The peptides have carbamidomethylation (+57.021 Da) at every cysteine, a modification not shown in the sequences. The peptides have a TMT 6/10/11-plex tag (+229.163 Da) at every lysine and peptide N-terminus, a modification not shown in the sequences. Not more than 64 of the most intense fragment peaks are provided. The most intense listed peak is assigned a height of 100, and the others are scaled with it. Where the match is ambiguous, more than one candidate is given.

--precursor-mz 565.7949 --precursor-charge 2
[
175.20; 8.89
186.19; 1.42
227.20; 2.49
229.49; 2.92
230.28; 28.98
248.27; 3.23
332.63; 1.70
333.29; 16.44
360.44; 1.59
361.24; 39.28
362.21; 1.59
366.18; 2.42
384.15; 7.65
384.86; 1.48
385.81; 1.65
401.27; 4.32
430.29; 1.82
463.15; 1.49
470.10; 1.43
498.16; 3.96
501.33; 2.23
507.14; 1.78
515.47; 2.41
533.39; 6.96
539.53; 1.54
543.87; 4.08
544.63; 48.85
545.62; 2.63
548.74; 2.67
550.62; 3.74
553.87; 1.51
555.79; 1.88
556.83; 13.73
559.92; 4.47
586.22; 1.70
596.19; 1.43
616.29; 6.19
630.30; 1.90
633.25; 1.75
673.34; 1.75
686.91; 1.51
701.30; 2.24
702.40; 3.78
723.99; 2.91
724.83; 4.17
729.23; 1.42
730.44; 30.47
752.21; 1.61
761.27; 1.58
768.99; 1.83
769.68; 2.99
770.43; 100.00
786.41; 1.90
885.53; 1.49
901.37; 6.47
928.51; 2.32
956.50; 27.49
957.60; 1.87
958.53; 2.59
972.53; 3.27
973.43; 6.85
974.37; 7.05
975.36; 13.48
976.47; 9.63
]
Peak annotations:
- y1 +R, 175.20
- y3 +PE, 401.27
- y7, 770.43
- b1 +M, 361.24
- b4 +PSA, 616.29
- b5 +N, 730.44
- b7 +PE, 956.50
- y3-NH3, 384.15
- a1, 333.29
- a5, 702.40
- a7, 928.51
- prec-H2O(2+), 556.83
- b1 isotope, 362.21
- b7 isotope, 957.60
Candidate peptides:
* MPSANPER, very strong
Theoretical neutral mass: 1129.5753 Da
Precursor error: -0.0 ppm
Matched intensity: 54%
Bonds covered: 4 of 7
Organism: Paratrimastix pyriformis

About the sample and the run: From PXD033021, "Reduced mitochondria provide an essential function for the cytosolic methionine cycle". Sample source (organism): Paratrimastix pyriformis. Conditions of this sample: material: cells; tmt channels: differential centrifugation subcellular fractions (LOPIT). Peptides were produced with trypsin as the protease. Fragment spectra were generated by CID and measured on Orbitrap Fusion. Fragments were measured at unit resolution, so match them within 0.5 m/z.